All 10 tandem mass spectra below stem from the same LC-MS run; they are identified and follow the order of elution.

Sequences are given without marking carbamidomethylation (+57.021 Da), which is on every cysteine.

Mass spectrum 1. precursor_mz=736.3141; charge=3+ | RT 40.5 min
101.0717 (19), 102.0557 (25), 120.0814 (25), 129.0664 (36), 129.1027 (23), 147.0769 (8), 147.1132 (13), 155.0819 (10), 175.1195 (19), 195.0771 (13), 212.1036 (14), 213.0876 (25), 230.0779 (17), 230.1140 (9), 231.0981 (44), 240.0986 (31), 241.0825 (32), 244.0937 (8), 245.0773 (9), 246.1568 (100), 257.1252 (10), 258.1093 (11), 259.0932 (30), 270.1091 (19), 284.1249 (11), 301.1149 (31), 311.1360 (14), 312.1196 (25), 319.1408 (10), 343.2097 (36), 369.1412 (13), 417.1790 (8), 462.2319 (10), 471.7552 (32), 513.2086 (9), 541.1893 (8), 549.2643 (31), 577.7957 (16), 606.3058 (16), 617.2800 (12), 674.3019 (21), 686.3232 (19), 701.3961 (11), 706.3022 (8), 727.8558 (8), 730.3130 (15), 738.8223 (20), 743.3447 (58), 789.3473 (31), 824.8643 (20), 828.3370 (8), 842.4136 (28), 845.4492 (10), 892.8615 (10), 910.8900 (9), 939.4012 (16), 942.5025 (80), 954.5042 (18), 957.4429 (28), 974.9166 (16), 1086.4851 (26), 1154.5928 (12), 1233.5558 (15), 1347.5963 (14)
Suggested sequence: EQAGGDATENFEDVGHSTDAR isolated at M+1 - 90%
Theoretical neutral mass: 2204.9206 Da
Backbone bonds with an ion: 17 of 20
Protein match: Cytochrome b5 (CYB5A, P00167)
Position in protein: 53-73
Neutral mass: 2205.920 Da (M+1 peak)
Peak annotations:
  101.07 immonium Q
  102.06 a1
  120.08 immonium F
  129.07 internal AG
  175.12 y1
  213.09 internal TE-H2O
  230.08 internal GGD
  230.11 a2
  231.10 internal TE
  240.10 b2-H2O
  241.08 b2-NH3
  244.09 internal EN
  245.08 internal ED
  246.16 y2
  257.13 internal QAG
  258.11 b2
  301.11 internal AGGD
  311.14 b3-H2O
  312.12 b3-NH3
  369.14 b4-NH3
  462.23 y4
  541.19 b6-NH3
  549.26 y5
  617.28 y11^2
  674.30 y12^2
  686.32 y6
  738.82 y13^2
  743.34 y7
  789.35 y14^2
  824.86 y15^2
  842.41 y8
  910.89 y17^2
  939.40 y18^2
  957.44 y9
  974.92 y19^2
  1086.49 y10
  1233.56 y11
  1347.60 y12

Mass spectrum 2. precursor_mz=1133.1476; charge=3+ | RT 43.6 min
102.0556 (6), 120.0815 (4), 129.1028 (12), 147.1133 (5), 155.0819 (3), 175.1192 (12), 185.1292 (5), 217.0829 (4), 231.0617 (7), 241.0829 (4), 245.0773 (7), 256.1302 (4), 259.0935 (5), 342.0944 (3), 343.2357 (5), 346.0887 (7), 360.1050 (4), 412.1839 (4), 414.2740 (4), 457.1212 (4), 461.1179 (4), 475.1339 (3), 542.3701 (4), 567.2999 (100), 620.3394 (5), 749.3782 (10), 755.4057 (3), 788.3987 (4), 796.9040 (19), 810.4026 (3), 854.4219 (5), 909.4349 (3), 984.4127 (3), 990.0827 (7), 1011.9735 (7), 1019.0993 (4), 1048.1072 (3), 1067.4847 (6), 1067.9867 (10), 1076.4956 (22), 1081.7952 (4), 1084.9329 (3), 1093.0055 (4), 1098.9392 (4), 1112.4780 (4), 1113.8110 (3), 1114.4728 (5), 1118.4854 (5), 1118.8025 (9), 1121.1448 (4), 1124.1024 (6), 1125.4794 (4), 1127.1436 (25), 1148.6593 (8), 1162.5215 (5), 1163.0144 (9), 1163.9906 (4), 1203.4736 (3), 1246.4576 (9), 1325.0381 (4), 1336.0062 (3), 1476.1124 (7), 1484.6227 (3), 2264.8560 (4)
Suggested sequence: GPTSSPCEEEGDEGEEDRTSDLRDEASSVTR - 90%
Theoretical neutral mass: 3396.4132 Da
Backbone bonds with an ion: 12 of 30
Protein match: Zinc finger CCCH domain-containing protein 18 (ZC3H18, Q86VM9)
Position in protein: 91-121
Neutral mass: 3396.421 Da
Peak annotations:
  102.06 immonium E
  155.08 b2
  175.12 y1
  217.08 internal DE-CO
  241.08 internal EE-H2O
  245.08 internal DE
  256.13 b3
  259.09 internal EE
  412.18 b5-H2O
  567.30 y10^2
  620.34 y6
  749.38 y7
  788.40 y14-NH3^2
  796.90 y14^2
  854.42 y15^2
  1011.97 y18^2
  1048.11 y28^3
  1067.48 y19-H2O^2
  1067.99 y19-NH3^2
  1076.50 y19^2
  1081.80 y29^3
  1125.48 y20-NH3^2
  1127.14 precursor-H2O^3
  1162.52 y21^2
  1163.01 y21^2 M+1
  1246.46 b12
  1325.04 b24^2
  1476.11 y26-NH3^2
  1484.62 y26^2
  2264.86 b21

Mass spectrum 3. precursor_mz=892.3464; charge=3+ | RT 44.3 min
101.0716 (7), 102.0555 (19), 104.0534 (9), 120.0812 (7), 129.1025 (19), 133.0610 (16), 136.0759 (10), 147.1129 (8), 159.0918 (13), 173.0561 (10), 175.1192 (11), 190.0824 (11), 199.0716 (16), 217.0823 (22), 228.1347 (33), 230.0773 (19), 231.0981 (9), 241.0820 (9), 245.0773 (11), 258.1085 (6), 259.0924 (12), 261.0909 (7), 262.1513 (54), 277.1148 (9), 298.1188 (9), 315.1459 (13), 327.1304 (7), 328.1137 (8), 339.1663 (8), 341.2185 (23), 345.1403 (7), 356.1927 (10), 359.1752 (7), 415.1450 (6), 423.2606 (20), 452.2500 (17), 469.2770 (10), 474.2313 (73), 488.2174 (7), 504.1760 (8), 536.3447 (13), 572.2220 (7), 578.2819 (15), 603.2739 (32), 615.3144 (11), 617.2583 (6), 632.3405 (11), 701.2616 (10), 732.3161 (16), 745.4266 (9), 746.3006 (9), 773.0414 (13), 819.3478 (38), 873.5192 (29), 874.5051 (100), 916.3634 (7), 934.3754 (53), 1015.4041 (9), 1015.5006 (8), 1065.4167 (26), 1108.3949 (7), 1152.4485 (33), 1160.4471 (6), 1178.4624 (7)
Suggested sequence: INMEEESESESEQSMDSEEPDSR isolated at M+1 - 90%
Theoretical neutral mass: 2673.0178 Da
Backbone bonds with an ion: 15 of 22
Protein match: Translation initiation factor eIF2B subunit epsilon (EIF2B5, Q13144)
Position in protein: 519-541
Neutral mass: 2674.017 Da (M+1 peak)
Peak annotations:
  101.07 immonium Q
  102.06 immonium E
  104.05 immonium M
  175.12 y1
  199.07 internal ES-H2O
  217.08 internal ES
  228.13 b2
  231.10 internal EE-CO
  241.08 internal EE-H2O
  258.11 internal EQ
  259.09 internal EE
  261.09 internal ME
  262.15 y2
  327.13 internal SEQ-H2O
  345.14 internal SEQ
  359.18 b3
  474.23 y4
  488.22 b4
  504.18 internal NMEE
  603.27 y5
  617.26 b5
  732.32 y6
  746.30 b6
  819.35 y7
  916.36 y8-H2O
  934.38 y8
  1065.42 y9
  1152.45 y10
  1160.45 b10-H2O
  1178.46 b10

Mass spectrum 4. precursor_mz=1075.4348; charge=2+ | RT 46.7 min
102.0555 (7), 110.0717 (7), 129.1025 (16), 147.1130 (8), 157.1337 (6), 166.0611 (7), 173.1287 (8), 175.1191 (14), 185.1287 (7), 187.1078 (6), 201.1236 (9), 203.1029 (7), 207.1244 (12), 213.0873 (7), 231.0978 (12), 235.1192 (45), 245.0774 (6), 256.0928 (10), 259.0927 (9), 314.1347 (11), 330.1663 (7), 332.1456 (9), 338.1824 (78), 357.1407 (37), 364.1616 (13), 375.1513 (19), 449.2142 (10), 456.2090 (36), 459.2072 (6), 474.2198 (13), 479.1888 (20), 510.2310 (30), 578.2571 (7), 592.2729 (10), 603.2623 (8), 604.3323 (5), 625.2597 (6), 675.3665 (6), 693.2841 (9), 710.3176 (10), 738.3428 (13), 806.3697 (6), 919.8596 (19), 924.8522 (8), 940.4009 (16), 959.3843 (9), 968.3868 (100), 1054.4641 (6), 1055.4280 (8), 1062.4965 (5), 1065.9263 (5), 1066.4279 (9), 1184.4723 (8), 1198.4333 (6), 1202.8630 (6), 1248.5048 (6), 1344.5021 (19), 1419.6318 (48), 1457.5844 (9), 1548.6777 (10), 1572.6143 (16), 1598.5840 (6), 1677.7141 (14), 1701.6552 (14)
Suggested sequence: N[+0.9840]VPHEDICEDSDIDGDYR - 99%
Theoretical neutral mass: 2148.8542 Da
Backbone bonds with an ion: 14 of 17
Protein match: Importin subunit alpha-3 (KPNA4, O00629)
Position in protein: 50-67
Neutral mass: 2148.855 Da
Peak annotations:
  102.06 immonium E
  110.07 immonium H
  175.12 y1
  187.11 a2
  207.12 internal PH-CO
  235.12 internal PH
  245.08 internal ED
  338.18 y2
  364.16 internal PHE
  449.21 b4
  479.19 internal PHED
  510.23 y4
  578.26 b5
  592.27 internal PHEDI
  625.26 y5
  693.28 b6
  738.34 y6
  806.37 b7
  919.86 y15^2
  940.40 y8
  959.38 y16-H2O^2
  968.39 y16^2
  1055.43 y9
  1066.43 precursor-H2O^2
  1184.47 y10
  1344.50 y11
  1457.58 y12
  1572.61 y13
  1701.66 y14

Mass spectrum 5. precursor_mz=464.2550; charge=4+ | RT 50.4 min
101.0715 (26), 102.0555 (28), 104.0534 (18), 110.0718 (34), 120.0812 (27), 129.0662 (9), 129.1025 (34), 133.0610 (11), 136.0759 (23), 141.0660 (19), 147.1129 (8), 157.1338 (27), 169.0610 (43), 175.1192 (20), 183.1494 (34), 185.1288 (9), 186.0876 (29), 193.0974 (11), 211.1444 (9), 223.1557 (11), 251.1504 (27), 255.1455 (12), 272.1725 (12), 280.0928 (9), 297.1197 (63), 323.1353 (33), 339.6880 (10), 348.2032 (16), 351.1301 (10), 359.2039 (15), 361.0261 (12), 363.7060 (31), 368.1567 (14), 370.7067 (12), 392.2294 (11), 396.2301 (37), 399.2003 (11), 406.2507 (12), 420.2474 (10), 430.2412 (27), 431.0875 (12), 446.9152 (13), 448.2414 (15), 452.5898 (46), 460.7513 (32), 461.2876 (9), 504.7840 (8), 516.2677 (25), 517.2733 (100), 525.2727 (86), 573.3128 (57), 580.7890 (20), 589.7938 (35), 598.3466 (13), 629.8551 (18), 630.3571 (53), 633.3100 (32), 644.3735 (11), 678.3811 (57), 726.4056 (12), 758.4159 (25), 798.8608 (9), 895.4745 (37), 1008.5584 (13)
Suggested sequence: EGQALPIHLHQISASPR - 99%
Theoretical neutral mass: 1852.9908 Da
Backbone bonds with an ion: 12 of 16
Protein match: Katanin-interacting protein (KATNIP, O60303)
Position in protein: 1237-1253
Neutral mass: 1852.991 Da
Peak annotations:
  101.07 immonium Q
  102.06 a1
  110.07 immonium H
  157.13 internal AL-CO
  169.06 b2-H2O
  175.12 y1
  183.15 internal LP-CO
  185.13 internal AL
  186.09 internal GQ
  211.14 internal LP
  223.16 internal IH-CO
  251.15 internal IH
  255.15 y2-NH3
  272.17 y2
  297.12 b3-H2O
  348.20 internal PIH
  359.20 y3
  368.16 b4-H2O
  370.71 y7-H2O^2
  430.24 y4
  448.24 y8^2
  452.59 y12^3
  461.29 internal LPIH
  504.78 y9^2
  516.27 internal HLHQ
  517.27 y5
  573.31 y10^2
  598.35 internal PIHLH
  629.86 y11^2
  630.36 y6
  678.38 y12^2
  726.41 y13-NH3^2
  758.42 y7
  895.47 y8
  1008.56 y9

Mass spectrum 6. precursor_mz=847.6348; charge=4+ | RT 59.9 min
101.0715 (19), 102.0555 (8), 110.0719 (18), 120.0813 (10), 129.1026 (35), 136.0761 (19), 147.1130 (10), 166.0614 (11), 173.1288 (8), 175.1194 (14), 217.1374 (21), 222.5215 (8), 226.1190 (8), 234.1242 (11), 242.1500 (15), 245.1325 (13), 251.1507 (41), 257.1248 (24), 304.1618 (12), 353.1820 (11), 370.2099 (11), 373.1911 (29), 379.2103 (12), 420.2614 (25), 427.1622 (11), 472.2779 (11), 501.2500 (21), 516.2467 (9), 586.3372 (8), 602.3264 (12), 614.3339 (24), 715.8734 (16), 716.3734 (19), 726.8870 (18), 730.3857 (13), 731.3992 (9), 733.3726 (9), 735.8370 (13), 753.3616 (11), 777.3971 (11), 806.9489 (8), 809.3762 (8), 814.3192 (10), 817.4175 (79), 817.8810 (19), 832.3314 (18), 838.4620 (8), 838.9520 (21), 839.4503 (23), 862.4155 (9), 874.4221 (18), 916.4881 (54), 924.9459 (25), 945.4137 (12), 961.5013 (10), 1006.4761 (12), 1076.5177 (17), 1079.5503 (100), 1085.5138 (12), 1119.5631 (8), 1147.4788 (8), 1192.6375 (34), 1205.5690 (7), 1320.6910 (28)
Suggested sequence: KQEEDDSLSDAGTYTIETEAQDTEVEEARK - 90%
Theoretical neutral mass: 3386.5121 Da
Backbone bonds with an ion: 13 of 29
Protein match: Centrosomal protein of 170 kDa protein B (CEP170B, Q9Y4F5)
Position in protein: 557-586
Neutral mass: 3386.510 Da
Peak annotations:
  101.07 immonium Q
  102.06 immonium E
  129.10 y1-H2O
  136.08 immonium Y
  147.11 y1
  614.33 y5-H2O
  731.40 y6
  753.36 y13^2
  809.38 y14-NH3^2
  814.32 b7-H2O
  817.88 y14^2
  832.33 b7
  874.42 y15^2
  924.95 y16^2
  945.41 b8
  961.50 y8
  1006.48 y17^2
  1076.52 y9
  1085.51 y19^2
  1147.48 b10
Probably co-isolated: MLQQLYVSQNAIER (2+, m/z 846.94): y1 175.12, b2 245.13, y2 304.16, b3 373.19, b4 501.25, y5 602.33, y6 730.39, b6 777.40, y7 817.42, y8 916.49, y9 1079.55, y10 1192.64, y11 1320.69

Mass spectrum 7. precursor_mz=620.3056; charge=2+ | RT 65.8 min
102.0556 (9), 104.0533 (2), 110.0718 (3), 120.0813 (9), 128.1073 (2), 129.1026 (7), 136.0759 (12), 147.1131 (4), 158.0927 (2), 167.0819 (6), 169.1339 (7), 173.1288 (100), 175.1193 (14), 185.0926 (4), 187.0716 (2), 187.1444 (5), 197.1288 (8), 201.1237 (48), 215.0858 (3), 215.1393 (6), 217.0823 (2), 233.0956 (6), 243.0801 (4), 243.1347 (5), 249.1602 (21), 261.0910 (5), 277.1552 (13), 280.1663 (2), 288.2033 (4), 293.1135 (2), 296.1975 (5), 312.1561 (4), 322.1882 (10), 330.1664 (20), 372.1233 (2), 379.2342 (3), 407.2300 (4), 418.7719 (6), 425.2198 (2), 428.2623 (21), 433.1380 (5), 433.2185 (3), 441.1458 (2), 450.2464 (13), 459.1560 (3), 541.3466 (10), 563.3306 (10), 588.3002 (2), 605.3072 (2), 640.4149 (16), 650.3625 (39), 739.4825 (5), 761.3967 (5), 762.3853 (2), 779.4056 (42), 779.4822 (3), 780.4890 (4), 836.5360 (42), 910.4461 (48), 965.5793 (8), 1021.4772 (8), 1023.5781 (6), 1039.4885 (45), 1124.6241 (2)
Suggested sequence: SLEMESLQFR - 99%
Theoretical neutral mass: 1238.5965 Da
Backbone bonds with an ion: 8 of 9
Protein match: Zinc finger protein 486 (ZNF486, Q96H40)
Position in protein: 7-16
Neutral mass: 1238.597 Da
Peak annotations:
  102.06 immonium E
  104.05 immonium M
  120.08 immonium F
  158.09 y1-NH3
  173.13 a2
  175.12 y1
  201.12 b2
  215.14 internal LE-CO
  217.08 internal ES
  233.10 internal EM-CO
  243.08 internal EM-H2O
  243.13 internal LE
  261.09 internal EM
  312.16 b3-H2O
  322.19 y2
  330.17 b3
  433.22 y3-NH3
  450.25 y3
  563.33 y4
  650.36 y5
  761.40 y6-H2O
  762.39 y6-NH3
  779.41 y6
  910.45 y7
  1021.48 y8-H2O
  1039.49 y8

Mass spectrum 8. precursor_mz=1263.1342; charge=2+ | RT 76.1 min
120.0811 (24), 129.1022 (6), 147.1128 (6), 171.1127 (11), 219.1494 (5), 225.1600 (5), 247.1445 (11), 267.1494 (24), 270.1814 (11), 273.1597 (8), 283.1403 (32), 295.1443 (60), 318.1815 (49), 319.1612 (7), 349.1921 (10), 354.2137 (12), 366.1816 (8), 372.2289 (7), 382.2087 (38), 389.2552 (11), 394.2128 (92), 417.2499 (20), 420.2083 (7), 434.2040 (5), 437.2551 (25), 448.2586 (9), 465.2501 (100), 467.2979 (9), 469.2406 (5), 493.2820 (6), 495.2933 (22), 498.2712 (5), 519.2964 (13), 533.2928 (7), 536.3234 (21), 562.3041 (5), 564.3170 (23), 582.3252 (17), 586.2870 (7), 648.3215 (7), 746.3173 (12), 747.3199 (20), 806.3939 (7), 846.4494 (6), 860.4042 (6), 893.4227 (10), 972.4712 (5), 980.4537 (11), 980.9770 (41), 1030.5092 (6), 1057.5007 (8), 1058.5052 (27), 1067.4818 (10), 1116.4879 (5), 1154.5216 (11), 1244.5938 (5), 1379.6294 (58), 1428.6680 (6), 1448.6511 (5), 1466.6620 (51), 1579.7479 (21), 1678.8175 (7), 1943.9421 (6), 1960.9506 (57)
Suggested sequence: FFVAVPGQVISPQSSSSGTDLTGDK isolated at M+1 - 90%
Theoretical neutral mass: 2523.2493 Da
Backbone bonds with an ion: 18 of 24
Protein match: C-Jun-amino-terminal kinase-interacting protein 4 (SPAG9, O60271)
Position in protein: 1228-1252
Neutral mass: 2524.254 Da (M+1 peak)
Peak annotations:
  120.08 immonium F
  129.10 y1-H2O
  147.11 y1
  171.11 internal VA
  219.15 internal FV-CO
  247.14 internal FV
  267.15 a2
  270.18 internal VAV
  283.14 internal PGQ
  295.14 b2
  318.18 internal FVA
  319.16 y3
  382.21 internal VPGQ
  394.21 b3
  417.25 internal FVAV
  420.21 y4
  437.26 a4
  465.25 b4
  495.29 internal PGQVI
  533.29 y5
  536.32 a5
  564.32 b5
  582.33 internal PGQVIS
  648.32 y6
  806.39 y8
  846.45 b8
  893.42 y9
  972.47 y20-NH3^2
  980.45 y10
  980.98 y20^2
  1030.51 y21^2
  1067.48 y11
  1154.52 y12
  1379.63 y14
  1448.65 y15-H2O
  1466.66 y15
  1579.75 y16
  1678.82 y17
  1960.95 y20

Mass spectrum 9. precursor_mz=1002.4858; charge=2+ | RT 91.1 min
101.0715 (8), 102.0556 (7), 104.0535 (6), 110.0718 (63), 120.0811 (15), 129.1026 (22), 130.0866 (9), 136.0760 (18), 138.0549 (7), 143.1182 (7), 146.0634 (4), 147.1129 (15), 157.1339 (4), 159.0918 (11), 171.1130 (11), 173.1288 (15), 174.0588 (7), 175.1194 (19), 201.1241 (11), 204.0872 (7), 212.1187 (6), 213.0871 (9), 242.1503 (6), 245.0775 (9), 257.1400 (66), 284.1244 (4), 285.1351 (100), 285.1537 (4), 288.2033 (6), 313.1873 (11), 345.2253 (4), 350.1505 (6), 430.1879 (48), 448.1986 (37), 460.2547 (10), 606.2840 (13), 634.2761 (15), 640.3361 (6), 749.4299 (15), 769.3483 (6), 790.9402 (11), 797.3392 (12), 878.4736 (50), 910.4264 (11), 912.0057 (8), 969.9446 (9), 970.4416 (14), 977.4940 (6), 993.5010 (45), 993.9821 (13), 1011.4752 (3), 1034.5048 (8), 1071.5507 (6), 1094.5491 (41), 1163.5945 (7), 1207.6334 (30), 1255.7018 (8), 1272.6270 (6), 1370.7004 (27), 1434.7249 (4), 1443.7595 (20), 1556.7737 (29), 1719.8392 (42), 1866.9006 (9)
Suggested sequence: HFYWYLTN[+0.9840]EGIQYLR - 99%
Theoretical neutral mass: 2002.9577 Da
Backbone bonds with an ion: 11 of 14
Protein match: Small ribosomal subunit protein eS10 (RPS10, P46783)
Position in protein: 66-80
Neutral mass: 2002.957 Da
Peak annotations:
  101.07 immonium Q
  102.06 immonium E
  110.07 immonium H
  120.08 immonium F
  136.08 immonium Y
  143.12 internal GI-CO
  159.09 immonium W
  171.11 internal GI
  175.12 y1
  242.15 internal IQ
  245.08 internal N[+0.9840]E
  257.14 a2
  285.14 b2
  288.20 y2
  350.15 internal YW
  430.19 b3-H2O
  448.20 b3
  606.28 a4
  634.28 b4
  749.43 y6
  769.35 a5
  797.34 b5
  878.47 y7
  910.43 b6
  993.50 y8
  993.98 precursor-NH3^2
  1011.48 b7
  1094.55 y9
  1207.63 y10
  1370.70 y11
  1556.77 y12
  1719.84 y13
  1866.90 y14

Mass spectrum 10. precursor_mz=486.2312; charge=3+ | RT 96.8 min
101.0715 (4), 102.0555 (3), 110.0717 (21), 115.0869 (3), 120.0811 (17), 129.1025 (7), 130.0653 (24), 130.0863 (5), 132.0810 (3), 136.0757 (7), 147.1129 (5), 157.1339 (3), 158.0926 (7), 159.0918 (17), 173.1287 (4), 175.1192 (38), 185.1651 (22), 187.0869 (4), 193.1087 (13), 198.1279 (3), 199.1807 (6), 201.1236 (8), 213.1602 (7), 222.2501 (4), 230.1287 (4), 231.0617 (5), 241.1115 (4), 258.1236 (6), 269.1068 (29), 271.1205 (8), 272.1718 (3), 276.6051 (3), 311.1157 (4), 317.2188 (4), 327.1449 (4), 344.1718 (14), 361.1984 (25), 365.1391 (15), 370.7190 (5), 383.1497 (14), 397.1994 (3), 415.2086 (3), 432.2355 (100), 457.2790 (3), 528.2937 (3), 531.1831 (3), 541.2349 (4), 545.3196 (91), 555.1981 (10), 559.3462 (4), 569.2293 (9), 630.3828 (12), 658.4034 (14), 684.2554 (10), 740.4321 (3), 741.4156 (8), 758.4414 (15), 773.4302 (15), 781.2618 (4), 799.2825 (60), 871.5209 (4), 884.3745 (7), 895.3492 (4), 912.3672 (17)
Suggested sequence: HMNWDDLLAWR - 99%
Theoretical neutral mass: 1455.6718 Da
Backbone bonds with an ion: 9 of 10
Protein match: Ribosomal protein S6 kinase beta-2 (RPS6KB2, Q9UBS0)
Position in protein: 330-340
Neutral mass: 1455.672 Da
Peak annotations:
  110.07 immonium H
  158.09 y1-NH3
  159.09 immonium W
  175.12 y1
  230.13 internal AW-CO
  231.06 internal DD
  241.11 a2
  258.12 internal AW
  269.11 b2
  276.61 b4-NH3^2
  344.17 y2-NH3
  361.20 y2
  365.14 b3-H2O
  383.15 b3
  415.21 y3-NH3
  432.24 y3
  528.29 y4-NH3
  531.18 internal NWDD
  541.23 a4
  545.32 y4
  569.23 b4
  658.40 y5
  684.26 b5
  773.43 y6
  799.28 b6
  884.37 a7
  895.35 b7-NH3
  912.37 b7

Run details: The sample was taken from Homo sapiens. Conditions of this sample: material: bladder tissue; method: LC-MS/MS, Q Exactive HF. Protein digestion was performed with trypsin. Fragmented using HCD.